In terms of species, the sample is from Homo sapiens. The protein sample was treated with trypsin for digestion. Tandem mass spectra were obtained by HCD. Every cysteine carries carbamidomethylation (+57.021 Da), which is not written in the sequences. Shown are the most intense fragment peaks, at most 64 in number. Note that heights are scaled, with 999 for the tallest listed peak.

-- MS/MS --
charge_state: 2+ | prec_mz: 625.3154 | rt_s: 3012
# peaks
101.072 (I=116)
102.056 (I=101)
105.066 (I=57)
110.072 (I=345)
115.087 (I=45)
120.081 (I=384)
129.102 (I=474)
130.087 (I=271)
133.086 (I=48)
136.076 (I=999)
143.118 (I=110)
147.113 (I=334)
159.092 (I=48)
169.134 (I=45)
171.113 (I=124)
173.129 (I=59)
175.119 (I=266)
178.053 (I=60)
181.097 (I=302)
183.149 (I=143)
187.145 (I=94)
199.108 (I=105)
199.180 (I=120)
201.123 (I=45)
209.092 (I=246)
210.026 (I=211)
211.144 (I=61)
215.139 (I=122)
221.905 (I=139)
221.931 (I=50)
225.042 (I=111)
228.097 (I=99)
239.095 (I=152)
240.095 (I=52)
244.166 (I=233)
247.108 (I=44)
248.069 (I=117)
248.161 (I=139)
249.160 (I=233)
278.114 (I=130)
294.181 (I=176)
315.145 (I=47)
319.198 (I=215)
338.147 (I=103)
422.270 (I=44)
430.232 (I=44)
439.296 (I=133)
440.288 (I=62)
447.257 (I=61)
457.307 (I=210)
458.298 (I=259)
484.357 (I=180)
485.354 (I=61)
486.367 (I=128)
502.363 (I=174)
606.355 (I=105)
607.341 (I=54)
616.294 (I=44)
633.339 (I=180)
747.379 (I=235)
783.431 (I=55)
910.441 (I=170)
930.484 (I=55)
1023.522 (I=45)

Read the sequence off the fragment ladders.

Given a precursor m/z of 625.3154 and a charge of 2+, the neutral mass equals 1248.616 Da.

y series, reading in from the C-terminus, initial value water plus a proton (19.018):
y1 147.113: +128.095 = K
y2 248.161: +101.048 = T
y3 319.198: +71.037 = A
y4 447.257: +128.059 = Q
y5 633.339: +186.082 = W
y6 747.379: +114.040 = N
y7 910.441: +163.062 = Y
y8 1023.522: +113.081 = L/I
Between the last y ion and the whole peptide (MH+): 226.10 = perhaps E + P (order unknown)

These steps get as far as [226.10 Da]LYNWQATK, leaving the gaps open. Read L as L or I.

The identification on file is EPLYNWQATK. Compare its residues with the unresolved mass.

- EP: calculated 226.095, observed 226.10
The whole peptide comes to 1248.614 Da, against 1248.616 measured.

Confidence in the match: confident, 99%
Labelled peaks:
Q immonium: 101.07
a1: 102.06
y1-H2O: 129.10
y1-NH3: 130.09
Y immonium: 136.08
y1: 147.11
W immonium: 159.09
a2: 199.11
b2-H2O: 209.09
y2: 248.16
y3: 319.20
y4-NH3: 430.23
y4: 447.26
y5: 633.34
y6: 747.38
y7: 910.44
y8: 1023.52